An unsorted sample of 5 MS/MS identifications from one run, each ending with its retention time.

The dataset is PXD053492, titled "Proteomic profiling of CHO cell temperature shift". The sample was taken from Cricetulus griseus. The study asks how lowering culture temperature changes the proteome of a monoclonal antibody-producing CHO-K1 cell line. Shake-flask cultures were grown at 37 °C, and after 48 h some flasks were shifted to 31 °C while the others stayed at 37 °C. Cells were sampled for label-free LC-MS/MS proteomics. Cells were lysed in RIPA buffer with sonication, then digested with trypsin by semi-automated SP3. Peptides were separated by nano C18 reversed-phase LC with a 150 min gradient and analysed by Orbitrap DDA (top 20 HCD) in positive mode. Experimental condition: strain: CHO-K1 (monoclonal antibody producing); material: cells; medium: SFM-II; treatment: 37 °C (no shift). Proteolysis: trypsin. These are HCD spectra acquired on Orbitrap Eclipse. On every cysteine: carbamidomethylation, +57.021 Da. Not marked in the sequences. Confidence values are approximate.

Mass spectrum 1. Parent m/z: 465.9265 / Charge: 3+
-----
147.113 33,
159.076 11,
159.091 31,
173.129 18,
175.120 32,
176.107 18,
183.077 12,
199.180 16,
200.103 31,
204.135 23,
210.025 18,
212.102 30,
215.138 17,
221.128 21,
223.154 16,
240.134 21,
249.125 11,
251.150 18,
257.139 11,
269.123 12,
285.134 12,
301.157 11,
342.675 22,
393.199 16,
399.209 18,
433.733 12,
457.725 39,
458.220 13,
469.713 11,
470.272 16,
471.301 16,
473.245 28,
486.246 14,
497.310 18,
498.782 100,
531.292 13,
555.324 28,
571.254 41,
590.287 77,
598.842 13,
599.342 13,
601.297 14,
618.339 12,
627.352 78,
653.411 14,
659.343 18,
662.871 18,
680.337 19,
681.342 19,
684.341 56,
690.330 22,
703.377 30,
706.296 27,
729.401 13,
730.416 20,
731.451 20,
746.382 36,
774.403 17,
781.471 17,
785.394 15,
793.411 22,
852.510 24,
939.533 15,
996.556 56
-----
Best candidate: AAGSIGSAQRPPVGK (prob. 99%)
Peak identities: 147.113 = y1, 200.103 = b3, 204.135 = y2, 269.123 = b4-18, 470.272 = y9^2+, 497.310 = y5, 498.782 = y10^2+, 555.324 = y11^2+, 598.842 = y12^2+, 599.342 = y12^2+ iso1, 618.339 = y13-18^2+, 627.352 = y13^2+, 653.411 = y6, 662.871 = y14^2+, 781.471 = y7, 852.510 = y8, 939.533 = y9, 996.556 = y10
Recorded at 30.6 min

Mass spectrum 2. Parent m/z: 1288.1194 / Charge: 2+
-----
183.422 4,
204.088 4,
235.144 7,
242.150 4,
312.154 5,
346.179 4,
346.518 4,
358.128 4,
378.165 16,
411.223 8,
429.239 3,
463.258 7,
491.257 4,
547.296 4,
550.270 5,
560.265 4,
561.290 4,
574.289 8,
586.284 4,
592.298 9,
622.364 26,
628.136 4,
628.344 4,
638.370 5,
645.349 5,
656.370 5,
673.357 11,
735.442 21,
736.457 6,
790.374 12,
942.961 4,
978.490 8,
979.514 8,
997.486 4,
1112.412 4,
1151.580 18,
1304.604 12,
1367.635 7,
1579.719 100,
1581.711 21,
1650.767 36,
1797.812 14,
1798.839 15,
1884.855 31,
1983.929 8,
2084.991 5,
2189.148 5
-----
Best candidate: YVDLTVSFAPDTDGDEDLPGPPVR (prob. 90%)
Peak identities: 235.144 = a2, 378.165 = b3, 491.257 = b4, 574.289 = b5-18, 592.298 = b5, 622.364 = y6, 673.357 = b6-18, 735.442 = y7, 790.374 = y15^2+, 978.490 = b9-18, 979.514 = y9, 1151.580 = y11, 1367.635 = y13, 1579.719 = y15, 1650.767 = y16, 1797.812 = y17, 1884.855 = y18, 1983.929 = y19, 2084.991 = y20
Recorded at 114.6 min

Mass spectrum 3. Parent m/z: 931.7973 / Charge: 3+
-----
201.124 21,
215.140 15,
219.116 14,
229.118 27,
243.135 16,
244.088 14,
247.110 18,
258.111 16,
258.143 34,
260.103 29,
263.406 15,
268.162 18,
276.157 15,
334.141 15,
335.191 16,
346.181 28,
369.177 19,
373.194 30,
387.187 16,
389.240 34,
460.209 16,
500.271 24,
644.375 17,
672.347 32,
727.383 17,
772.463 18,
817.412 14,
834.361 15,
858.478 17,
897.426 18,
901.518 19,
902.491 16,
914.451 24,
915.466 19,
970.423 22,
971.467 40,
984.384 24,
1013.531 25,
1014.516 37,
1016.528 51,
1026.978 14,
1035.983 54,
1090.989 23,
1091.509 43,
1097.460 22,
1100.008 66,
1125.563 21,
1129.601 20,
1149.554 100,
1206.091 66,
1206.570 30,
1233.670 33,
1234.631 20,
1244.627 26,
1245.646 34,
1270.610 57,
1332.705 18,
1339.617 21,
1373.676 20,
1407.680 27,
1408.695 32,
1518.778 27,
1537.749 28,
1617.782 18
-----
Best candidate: VCLWLGANVMLEYDIDEAQALLEK (prob. 99%)
Peak identities: 258.143 = y2-18, 260.103 = b2, 276.157 = y2, 373.194 = b3, 389.240 = y3, 672.347 = b5, 772.463 = y7, 897.426 = b8-17, 914.451 = b8, 1013.531 = b9, 1016.528 = y9, 1129.601 = y10, 1244.627 = y11, 1407.680 = y12, 1408.695 = y12 iso1
Recorded at 141.6 min

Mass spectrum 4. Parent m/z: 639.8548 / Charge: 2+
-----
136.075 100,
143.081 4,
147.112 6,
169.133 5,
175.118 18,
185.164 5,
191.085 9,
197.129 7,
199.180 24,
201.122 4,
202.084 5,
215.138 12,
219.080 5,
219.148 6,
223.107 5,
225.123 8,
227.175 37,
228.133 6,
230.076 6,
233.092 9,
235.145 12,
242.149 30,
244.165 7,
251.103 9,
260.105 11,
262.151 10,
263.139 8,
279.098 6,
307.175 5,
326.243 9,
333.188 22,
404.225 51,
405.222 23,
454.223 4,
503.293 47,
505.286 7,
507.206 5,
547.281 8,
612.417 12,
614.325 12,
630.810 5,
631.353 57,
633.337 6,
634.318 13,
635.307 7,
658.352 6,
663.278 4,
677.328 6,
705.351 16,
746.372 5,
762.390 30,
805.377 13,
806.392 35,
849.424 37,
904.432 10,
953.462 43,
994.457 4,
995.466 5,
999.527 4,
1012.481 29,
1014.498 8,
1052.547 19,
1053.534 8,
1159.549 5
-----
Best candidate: LLVFTASGVESR (prob. 99%)
Peak identities: 175.118 = y1, 199.180 = a2, 227.175 = b2, 262.151 = y2, 326.243 = b3, 547.281 = y5, 634.318 = y6, 705.351 = y7, 806.392 = y8, 953.462 = y9, 1052.547 = y10
Another precursor seems to contribute: LQYVEDGVYSMQVASAR (3+, m/z 639.31): 242.149 = b2, 333.188 = y3, 404.225 = y4, 503.293 = y5, 631.353 = y6, 762.390 = y7, 849.424 = y8, 904.432 = b8, 1012.481 = y9
Recorded at 84.6 min

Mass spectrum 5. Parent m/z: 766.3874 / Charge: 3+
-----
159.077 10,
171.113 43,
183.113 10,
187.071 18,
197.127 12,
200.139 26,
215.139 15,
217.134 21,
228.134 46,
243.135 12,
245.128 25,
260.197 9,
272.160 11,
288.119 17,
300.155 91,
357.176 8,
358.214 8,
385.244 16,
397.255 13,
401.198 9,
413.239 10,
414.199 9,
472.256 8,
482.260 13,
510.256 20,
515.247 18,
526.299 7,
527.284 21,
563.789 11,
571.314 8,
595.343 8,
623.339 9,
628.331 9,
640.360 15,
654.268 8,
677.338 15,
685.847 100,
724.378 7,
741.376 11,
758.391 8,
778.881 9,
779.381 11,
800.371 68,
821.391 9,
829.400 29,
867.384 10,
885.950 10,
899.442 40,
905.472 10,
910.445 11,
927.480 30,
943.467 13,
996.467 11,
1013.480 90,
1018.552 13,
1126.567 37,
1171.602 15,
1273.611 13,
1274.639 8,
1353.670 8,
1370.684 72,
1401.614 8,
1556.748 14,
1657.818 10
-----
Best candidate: LGEINITGEPFLNVNCEHIK (prob. 99%)
Peak identities: 159.077 = int. TG, 171.113 = b2, 187.071 = int. GE, 197.127 = int. IT-18, 200.139 = int. IN-28, 215.139 = int. IT, 217.134 = int. PF-28, 228.134 = int. IN, 243.135 = int. EI, 245.128 = int. PF, 260.197 = y2, 272.160 = a3, 288.119 = int. TGE, 300.155 = b3, 357.176 = int. EIN, 358.214 = int. PFL, 385.244 = a4, 397.255 = y3, 413.239 = b4, 414.199 = int. GEIN, 472.256 = int. PFLN, 510.256 = b5-17, 526.299 = y4, 527.284 = b5, 563.789 = y9^2+, 623.339 = b6-17, 640.360 = b6, 677.338 = y11-17^2+, 685.847 = y11^2+, 724.378 = b7-17, 778.881 = y13^2+, 779.381 = y13^2+ iso1, 800.371 = y6, 829.400 = y14^2+, 885.950 = y15^2+, 899.442 = y7, 910.445 = b9-17, 927.480 = b9, 996.467 = y8-17, 1013.480 = y8, 1126.567 = y9, 1171.602 = b11, 1353.670 = y11-17, 1370.684 = y11, 1556.748 = y13, 1657.818 = y14
Recorded at 95.8 min